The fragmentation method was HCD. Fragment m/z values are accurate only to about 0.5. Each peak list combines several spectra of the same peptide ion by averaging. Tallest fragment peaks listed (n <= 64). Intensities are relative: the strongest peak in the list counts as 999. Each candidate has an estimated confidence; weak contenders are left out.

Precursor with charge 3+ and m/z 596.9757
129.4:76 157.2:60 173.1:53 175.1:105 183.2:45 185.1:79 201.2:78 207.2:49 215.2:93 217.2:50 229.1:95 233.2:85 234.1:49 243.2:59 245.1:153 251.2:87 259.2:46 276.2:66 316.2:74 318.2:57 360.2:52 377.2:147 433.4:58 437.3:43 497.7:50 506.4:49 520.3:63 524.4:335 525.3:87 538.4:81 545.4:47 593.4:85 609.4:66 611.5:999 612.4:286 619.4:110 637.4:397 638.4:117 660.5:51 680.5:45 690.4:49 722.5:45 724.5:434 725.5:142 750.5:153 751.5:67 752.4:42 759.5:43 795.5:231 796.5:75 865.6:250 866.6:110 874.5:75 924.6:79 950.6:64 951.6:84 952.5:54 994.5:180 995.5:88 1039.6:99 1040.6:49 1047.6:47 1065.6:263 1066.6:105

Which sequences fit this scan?
IHGETVLDEAISFTTR
Estimated confidence: 99%
Could also be: none

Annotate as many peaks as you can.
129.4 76 none
157.2 60 y1-18
173.1 53 none
175.1 105 y1
183.2 45 none
185.1 79 none
201.2 78 none
207.2 49 none
215.2 93 none
217.2 50 none
229.1 95 none
233.2 85 b2-18
234.1 49 none
243.2 59 none
245.1 153 none
251.2 87 b2
259.2 46 none
276.2 66 y2
316.2 74 none
318.2 57 none
360.2 52 y3-17
377.2 147 y3
433.4 58 b8^2
437.3 43 b4
497.7 50 none
506.4 49 y4-18
520.3 63 none
524.4 335 y4
525.3 87 y4 iso1
538.4 81 b5
545.4 47 none
593.4 85 y5-18
609.4 66 a6
611.5 999 y5
612.4 286 y5 iso1
619.4 110 b6-18
637.4 397 b6
638.4 117 b6 iso1
660.5 51 none
680.5 45 none
690.4 49 none
722.5 45 a7
724.5 434 y6
725.5 142 y6 iso1
750.5 153 b7
751.5 67 b7 iso1
752.4 42 none
759.5 43 none
795.5 231 y7
796.5 75 y7 iso1
865.6 250 b8
866.6 110 b8 iso1
874.5 75 none
924.6 79 y8
950.6 64 none
951.6 84 none
952.5 54 none
994.5 180 b9
995.5 88 b9 iso1
1039.6 99 y9
1040.6 49 y9 iso1
1047.6 47 b10-18
1065.6 263 b10
1066.6 105 b10 iso1

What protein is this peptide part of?
(S)-beta-macrocarpene synthase (TPS11, Q1EG72), residues 160 to 175.

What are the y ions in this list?
y1, y2, y3, y4, y5, y6, y7, y8 and y9.

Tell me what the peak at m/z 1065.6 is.
The peak at m/z 1065.6 is the ion b10, which here means the first 10 residues (IHGETVLDEA), charge 1+.

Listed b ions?
b2, b4, b5, b6, b7, b8, b9 and b10.